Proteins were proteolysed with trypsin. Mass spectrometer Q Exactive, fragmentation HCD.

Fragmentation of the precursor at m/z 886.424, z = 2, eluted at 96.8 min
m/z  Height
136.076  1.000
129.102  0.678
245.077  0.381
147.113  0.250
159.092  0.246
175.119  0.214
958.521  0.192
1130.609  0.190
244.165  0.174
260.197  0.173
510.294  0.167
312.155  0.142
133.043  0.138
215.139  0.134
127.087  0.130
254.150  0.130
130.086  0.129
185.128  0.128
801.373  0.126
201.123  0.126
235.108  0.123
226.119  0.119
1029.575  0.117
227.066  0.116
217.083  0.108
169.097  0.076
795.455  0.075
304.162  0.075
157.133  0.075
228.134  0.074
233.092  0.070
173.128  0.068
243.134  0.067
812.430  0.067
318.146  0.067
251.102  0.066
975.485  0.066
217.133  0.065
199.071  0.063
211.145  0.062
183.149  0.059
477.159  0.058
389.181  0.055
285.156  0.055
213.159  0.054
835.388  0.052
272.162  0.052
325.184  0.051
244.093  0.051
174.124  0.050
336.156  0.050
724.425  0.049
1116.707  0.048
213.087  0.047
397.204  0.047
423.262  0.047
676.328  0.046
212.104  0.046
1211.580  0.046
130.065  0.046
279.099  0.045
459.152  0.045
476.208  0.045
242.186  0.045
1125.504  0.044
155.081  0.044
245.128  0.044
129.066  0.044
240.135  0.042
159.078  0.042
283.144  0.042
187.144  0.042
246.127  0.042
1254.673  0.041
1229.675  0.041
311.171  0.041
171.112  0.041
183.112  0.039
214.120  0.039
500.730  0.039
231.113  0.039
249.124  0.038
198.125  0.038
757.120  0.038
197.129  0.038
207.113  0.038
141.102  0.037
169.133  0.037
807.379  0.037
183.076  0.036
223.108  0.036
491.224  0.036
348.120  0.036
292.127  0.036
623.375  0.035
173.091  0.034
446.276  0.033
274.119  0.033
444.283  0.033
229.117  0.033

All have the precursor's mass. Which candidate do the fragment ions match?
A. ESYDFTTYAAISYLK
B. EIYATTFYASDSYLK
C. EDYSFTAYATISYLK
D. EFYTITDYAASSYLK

EDYSFTAYATISYLK, labeled C.

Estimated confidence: 99%
Marked peaks:
| m/z | ion |
|---|---|
| 136.08 | imm Y |
| 129.10 | y1-H2O |
| 245.08 | b2 |
| 147.11 | y1 |
| 958.52 | y8 |
| 1130.61 | y10 |
| 260.20 | y2 |
| 510.29 | y4 |
| 130.09 | y1-NH3 |
| 1029.58 | y9 |
| 227.07 | b2-H2O |
| 217.08 | a2 |
| 795.46 | y7 |
| 318.15 | internal SFT-H2O |
| 477.16 | b4-H2O |
| 336.16 | internal SFT |
| 724.43 | y6 |
| 423.26 | y3 |
| 242.19 | y2-H2O |
| 623.38 | y5 |